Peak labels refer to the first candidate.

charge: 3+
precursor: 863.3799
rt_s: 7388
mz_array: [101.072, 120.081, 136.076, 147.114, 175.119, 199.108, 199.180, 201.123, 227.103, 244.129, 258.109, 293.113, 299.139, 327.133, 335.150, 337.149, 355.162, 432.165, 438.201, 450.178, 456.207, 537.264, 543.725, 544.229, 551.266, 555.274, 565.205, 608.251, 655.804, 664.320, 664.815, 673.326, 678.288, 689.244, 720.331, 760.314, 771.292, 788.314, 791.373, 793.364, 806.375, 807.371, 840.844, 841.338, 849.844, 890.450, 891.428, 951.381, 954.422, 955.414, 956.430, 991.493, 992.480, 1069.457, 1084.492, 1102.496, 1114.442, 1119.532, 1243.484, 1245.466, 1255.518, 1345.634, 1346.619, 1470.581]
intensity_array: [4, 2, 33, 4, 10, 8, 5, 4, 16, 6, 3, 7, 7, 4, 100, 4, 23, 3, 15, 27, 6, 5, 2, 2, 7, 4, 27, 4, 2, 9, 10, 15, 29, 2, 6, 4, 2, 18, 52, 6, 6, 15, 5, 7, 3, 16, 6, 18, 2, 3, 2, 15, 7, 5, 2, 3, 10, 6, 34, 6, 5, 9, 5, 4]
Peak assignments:
* 175.119 = y_1+ +R
* 335.150 = y_2+ +C[+57.0215]
* 450.178 = y_3+ +N[+0.9840]
* 565.205 = y_4+ +D
* 678.288 = y_5+ +I
* 791.373 = y_6+ +L
* 890.450 = y_7+ +V
* 991.493 = y_8+ +T
* 1345.634 = y_11+ +PEQ
* 673.326 = y_11++
* 689.244 = b_6+
* 788.314 = b_7+ +V
* 951.381 = b_8+ +Y
* 1114.442 = b_9+ +Y
* 1243.484 = b_10+ +E
* 849.844 = b_14++
* 432.165 = y_3-H2O+
* 551.266 = y_9-H2O++
* 664.320 = y_11-H2O++
* 664.815 = y_11-NH3++
* 771.292 = b_7-NH3+
* 840.844 = b_14-H2O++
* 841.338 = b_14-NH3++
* 199.108 = internal EP-CO
* 201.123 = internal TV
* 227.103 = internal EP
* 258.109 = internal EQ
* 293.113 = internal YE
* 299.139 = internal YY-CO
* 327.133 = internal YY
* 337.149 = internal PEQ-H2O
* 355.162 = internal PEQ
* 456.207 = internal PEQT
* 555.274 = internal PEQTV
* 101.072 = imm Q
* 136.076 = imm Y
Candidate peptides:
  GC[+57.0215]YHNGVYYEPEQTVLIDN[+0.9840]C[+57.0215]R	very high, 99%
Molecular formula: C111H162N30O38S2
Precursor mass error: +2.7 ppm
Residues whose order the peaks leave open: G1-G6, P11-Q13

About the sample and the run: Sample origin: Homo sapiens. Recorded for this sample: material: colorectal tissue, microdissected cells (FFPE); clinical group: adenoma. Fragmentation technique: HCD.